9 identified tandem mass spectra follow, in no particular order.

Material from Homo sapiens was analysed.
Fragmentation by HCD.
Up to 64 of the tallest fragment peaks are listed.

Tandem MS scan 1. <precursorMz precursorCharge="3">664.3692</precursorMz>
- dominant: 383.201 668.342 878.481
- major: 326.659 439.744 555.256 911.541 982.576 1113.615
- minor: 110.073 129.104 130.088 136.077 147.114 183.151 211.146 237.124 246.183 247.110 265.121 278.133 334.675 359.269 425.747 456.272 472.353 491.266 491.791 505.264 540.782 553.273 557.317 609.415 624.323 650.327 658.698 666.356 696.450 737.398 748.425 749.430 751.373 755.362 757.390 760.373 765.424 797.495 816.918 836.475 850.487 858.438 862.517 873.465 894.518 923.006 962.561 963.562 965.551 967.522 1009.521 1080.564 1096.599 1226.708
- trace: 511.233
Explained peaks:
110.073 Imm-H
129.104 y1-H2O
130.088 y1-NH3
147.114 y1
183.151 internal-LP-CO
211.146 internal-LP
246.183 y2
278.133 b5(2+)
334.675 b6(2+)
359.269 y3
383.201 b7(2+)
439.744 b8(2+)
456.272 y8(2+)
472.353 y4
491.791 y9(2+)
505.264 b9(2+)
540.782 b10(2+)
555.256 b5
557.317 y10(2+)
609.415 y5
650.327 b6-H2O
658.698 prec-NH3(3+)
668.342 b6
696.450 y6
751.373 b14-H2O(2+)
760.373 b14(2+)
797.495 y7
816.918 b15(2+)
850.487 a8
873.465 b16(2+)
878.481 b8
894.518 y8-NH3
911.541 y8
965.551 y9-NH3
982.576 y9
1009.521 b9
1080.564 b10
1096.599 y10-NH3
1113.615 y10
1226.708 y11
Call: PARDDLPLMANTSHILVK
Conf.: 0.99

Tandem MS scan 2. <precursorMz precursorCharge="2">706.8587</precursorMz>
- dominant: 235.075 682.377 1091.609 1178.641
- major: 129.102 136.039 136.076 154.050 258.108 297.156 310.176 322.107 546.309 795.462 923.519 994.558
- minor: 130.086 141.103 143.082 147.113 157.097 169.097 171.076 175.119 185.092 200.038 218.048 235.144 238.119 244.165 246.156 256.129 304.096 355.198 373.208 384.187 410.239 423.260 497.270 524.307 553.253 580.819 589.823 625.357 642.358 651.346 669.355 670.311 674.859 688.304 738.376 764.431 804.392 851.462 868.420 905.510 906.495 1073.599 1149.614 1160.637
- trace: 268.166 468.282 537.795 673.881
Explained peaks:
129.102 y1-H2O
130.086 y1-NH3
136.076 Imm-Y
141.103 internal-PA-CO
147.113 y1
157.097 internal-SP-CO
169.097 internal-PA
171.076 b2-CH4SO
185.092 internal-SP
235.075 b2
238.119 internal-SPA-H2O
256.129 internal-SPA
258.108 b3-CH4SO
297.156 internal-PAQ
304.096 b3-H2O
310.176 y2
322.107 b3
373.208 internal-LGTT
384.187 internal-SPAQ
410.239 internal-PAQL
423.260 y3
524.307 y4
537.795 y10-NH3(2+)
546.309 y10(2+)
580.819 y11-H2O(2+)
589.823 y11(2+)
625.357 y5
674.859 prec-CH4SO(2+)
682.377 y6
795.462 y7
905.510 y8-H2O
906.495 y8-NH3
923.519 y8
994.558 y9
1073.599 y10-H2O
1091.609 y10
1160.637 y11-H2O
1178.641 y11
Call: SM[Oxidation]SPAQLGTTIYK
Conf.: 0.99

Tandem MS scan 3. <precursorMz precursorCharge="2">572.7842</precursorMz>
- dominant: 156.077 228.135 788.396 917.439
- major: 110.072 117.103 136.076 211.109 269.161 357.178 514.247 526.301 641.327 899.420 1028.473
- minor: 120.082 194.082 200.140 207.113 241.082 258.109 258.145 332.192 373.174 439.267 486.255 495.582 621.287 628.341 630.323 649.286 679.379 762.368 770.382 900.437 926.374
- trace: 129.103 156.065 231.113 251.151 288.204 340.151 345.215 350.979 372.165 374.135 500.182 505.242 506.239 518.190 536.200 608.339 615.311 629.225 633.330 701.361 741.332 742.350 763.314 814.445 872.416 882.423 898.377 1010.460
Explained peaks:
110.072 Imm-H
120.082 Imm-F
156.077 y1
200.140 a2
211.109 b2-NH3
228.135 b2
251.151 y2-H2O
258.109 internal-QE
258.145 internal-SGL
269.161 y2
340.151 b3-NH3
357.178 b3
373.174 internal-DSGL
439.267 y4
514.247 y9-H2O(2+)
526.301 y5
641.327 y6
770.382 y7-H2O
788.396 y7
899.420 y8-H2O
917.439 y8
1028.473 y9-NH3
Call: VQEFDSGLLH
Conf.: 0.99

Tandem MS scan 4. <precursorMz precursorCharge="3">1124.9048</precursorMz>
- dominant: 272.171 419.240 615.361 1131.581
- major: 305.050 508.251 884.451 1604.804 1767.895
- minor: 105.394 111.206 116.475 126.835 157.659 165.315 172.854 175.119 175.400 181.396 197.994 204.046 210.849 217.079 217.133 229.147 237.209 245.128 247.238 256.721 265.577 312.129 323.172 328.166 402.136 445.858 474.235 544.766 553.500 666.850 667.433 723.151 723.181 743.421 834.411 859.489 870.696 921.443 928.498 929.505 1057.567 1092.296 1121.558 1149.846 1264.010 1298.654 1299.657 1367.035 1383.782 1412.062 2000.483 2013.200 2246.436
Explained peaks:
175.119 y1
217.133 internal-PF-CO
245.128 internal-PF
272.171 y2
312.129 b3
323.172 internal-PGPA
419.240 y3
474.235 internal-PFTQ
508.251 b5
615.361 y5
743.421 y6
834.411 b8
884.451 y16(2+)
921.443 b9
928.498 y8
929.505 y8 13C
1131.581 b11
1298.654 y11
1299.657 y11 13C
1604.804 b15
1767.895 y16
Call: SSHPVPTQSPLPFTQPGPAFNQQGQQPVFPR via the M+1 peak
Conf.: 0.90

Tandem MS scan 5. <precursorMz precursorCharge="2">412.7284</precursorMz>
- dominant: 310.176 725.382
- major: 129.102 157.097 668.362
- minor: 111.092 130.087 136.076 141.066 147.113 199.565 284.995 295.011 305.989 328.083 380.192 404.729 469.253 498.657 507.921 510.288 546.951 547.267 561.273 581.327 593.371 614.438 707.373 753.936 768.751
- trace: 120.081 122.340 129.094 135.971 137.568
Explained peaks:
129.102 a2
130.087 y1-NH3
136.076 Imm-Y
147.113 y1
157.097 b2
310.176 y2
510.288 y4
581.327 y5
668.362 y6
707.373 y7-H2O
725.382 y7
Call: VGSASIYK
Conf.: 0.99

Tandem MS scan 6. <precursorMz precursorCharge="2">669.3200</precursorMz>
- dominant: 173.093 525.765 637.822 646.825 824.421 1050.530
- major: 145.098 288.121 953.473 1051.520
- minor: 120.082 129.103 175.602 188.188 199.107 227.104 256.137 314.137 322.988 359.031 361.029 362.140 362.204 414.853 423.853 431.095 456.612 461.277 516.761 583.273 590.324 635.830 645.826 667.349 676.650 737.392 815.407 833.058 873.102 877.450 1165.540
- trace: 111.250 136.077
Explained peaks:
120.082 Imm-F
129.103 y1-H2O
145.098 a2
173.093 b2
227.104 internal-PE
288.121 b3
314.137 internal-PES
362.204 y3
461.277 y4
516.761 y9-H2O(2+)
525.765 y9(2+)
583.273 y10(2+)
590.324 y5
737.392 y6
824.421 y7
953.473 y8
1050.530 y9
1165.540 y10
Call: TADPESFEVNTK
Conf.: 0.99

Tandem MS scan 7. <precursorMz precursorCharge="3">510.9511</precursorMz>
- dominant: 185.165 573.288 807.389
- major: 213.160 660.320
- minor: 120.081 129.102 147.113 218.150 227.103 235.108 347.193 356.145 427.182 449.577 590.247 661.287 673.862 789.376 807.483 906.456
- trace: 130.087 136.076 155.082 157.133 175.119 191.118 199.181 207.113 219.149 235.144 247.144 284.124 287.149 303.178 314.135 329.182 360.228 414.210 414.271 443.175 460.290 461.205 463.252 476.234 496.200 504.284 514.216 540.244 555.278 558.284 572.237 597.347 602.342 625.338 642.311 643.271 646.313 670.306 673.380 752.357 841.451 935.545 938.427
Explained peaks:
120.081 Imm-F
129.102 y1-H2O
130.087 y1-NH3
147.113 y1
185.165 internal-IV-CO
207.113 internal-FS-CO
213.160 internal-IV
218.150 y2
219.149 internal-VF-CO
227.103 internal-PE
235.108 internal-FS
247.144 internal-VF
287.149 y5(2+)
314.135 internal-SPE
329.182 y3-H2O
347.193 y3
356.145 internal-PEE
360.228 internal-IVF
427.182 internal-PEEA
443.175 internal-SPEE
461.205 internal-FSPE
476.234 y4
555.278 y5-H2O
573.288 y5
642.311 y6-H2O
660.320 y6
789.376 y7-H2O
807.389 y7
906.456 y8
Call: [Acetyl]-KGGVKIVFSPEEAK
Conf.: 0.85

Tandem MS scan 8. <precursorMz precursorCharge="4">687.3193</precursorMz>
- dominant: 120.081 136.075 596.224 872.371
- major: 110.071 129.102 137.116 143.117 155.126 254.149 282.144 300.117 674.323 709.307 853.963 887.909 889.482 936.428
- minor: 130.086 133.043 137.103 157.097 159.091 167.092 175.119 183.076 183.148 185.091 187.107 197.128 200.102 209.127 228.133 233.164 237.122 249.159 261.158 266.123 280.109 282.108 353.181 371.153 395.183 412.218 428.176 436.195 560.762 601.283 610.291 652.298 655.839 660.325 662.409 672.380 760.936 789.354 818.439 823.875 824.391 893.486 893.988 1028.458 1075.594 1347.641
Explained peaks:
110.071 Imm-H
120.081 Imm-F
129.102 internal-GV-CO
133.043 Imm-C(cam)
136.075 Imm-Y
157.097 internal-GV
175.119 y1
185.091 internal-PS
187.107 internal-SV
228.133 internal-VQ
266.123 b2
282.108 internal-PSD-H2O
300.117 internal-PSD
371.153 internal-PSDA
395.183 b7(2+)
412.218 internal-PSVQ
428.176 y6-NH3(2+)
436.195 y3
560.762 b10(2+)
596.224 y4
601.283 b11-H2O(2+)
610.291 b11(2+)
652.298 b6
674.323 b12(2+)
709.307 y5
789.354 b7
823.875 b15(2+)
872.371 y6
887.909 b17(2+)
936.428 b8
1028.458 y8
1347.641 b12
Call: HQGSELHFPSVQPSDAGVYIC[Carbamidomethyl]TC[Carbamidomethyl]R via the M+1 peak
Conf.: 0.90

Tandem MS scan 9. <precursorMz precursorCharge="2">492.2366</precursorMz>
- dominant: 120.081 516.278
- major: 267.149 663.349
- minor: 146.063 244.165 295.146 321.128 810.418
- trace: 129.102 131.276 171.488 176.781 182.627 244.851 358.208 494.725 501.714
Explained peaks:
120.081 Imm-F
129.102 y1-H2O
146.063 a1
244.165 y2
267.149 internal-FF-CO
295.146 internal-FF
321.128 b2
358.208 y3
516.278 y5
663.349 y6
810.418 y7
Call: [Acetyl]-MFFSANPK
Conf.: 0.99